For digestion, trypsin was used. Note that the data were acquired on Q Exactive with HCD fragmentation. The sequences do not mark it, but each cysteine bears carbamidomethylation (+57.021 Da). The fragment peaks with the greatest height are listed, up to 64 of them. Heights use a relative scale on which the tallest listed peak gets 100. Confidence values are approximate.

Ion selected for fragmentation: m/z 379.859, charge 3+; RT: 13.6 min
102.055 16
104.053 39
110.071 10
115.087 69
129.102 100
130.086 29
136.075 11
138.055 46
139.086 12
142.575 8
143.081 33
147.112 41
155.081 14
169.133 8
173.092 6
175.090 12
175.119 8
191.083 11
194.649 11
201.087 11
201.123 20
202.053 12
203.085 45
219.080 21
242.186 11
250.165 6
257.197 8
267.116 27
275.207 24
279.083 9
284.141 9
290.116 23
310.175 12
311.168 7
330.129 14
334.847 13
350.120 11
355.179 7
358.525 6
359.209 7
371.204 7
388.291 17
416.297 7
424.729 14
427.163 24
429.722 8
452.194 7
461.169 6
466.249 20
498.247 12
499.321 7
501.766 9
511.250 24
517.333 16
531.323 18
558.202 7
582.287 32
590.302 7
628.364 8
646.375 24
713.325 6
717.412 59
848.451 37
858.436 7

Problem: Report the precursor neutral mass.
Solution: 1136.555 Da, where the mass equals 3 times (m/z − 1.00728).

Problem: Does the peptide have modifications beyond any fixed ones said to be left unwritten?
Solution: Yes. To report: oxidation on M3.

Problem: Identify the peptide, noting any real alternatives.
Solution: AAM[Oxidation]MAEELKK
Probability correct: 99%

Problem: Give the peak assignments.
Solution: 147.112 y1, 275.207 y2, 388.291 y3, 194.649 y3++, 517.333 y4, 646.375 y5, 717.412 y6, 359.209 y6++, 848.451 y7, 424.729 y7++, 498.247 y8++, 143.081 b2, 290.116 b3, 129.102 y1-H2O, 130.086 y1-NH3, 257.197 y2-H2O, 499.321 y4-H2O, 250.165 y4-H2O++, 628.364 y5-H2O, 466.249 y8-CH4SO++, 115.087 a2, 358.525 parent-CH4SO+++, 173.092 int(AE-CO), 175.090 int(MA-CO), 191.083 int(AM[Oxidation]-CO), 201.087 int(AE), 203.085 int(MA), 219.080 int(AM[Oxidation]), 242.186 int(LK), 279.083 int(M[Oxidation]M), 330.129 int(AEE), 350.120 int(AM[Oxidation]M), 461.169 int(MAEE), 102.055 immonium E, 104.053 immonium M

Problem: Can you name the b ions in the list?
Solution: b2 and b3.

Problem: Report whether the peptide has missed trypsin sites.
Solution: Count: 1. Location: after K9.

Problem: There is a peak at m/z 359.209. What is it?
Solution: For m/z 359.209, the assignment is y6++: the last 6 residues (AEELKK), charge 2+.

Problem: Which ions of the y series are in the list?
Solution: y1, y2, y3, y4, y5, y6, y7 and y8.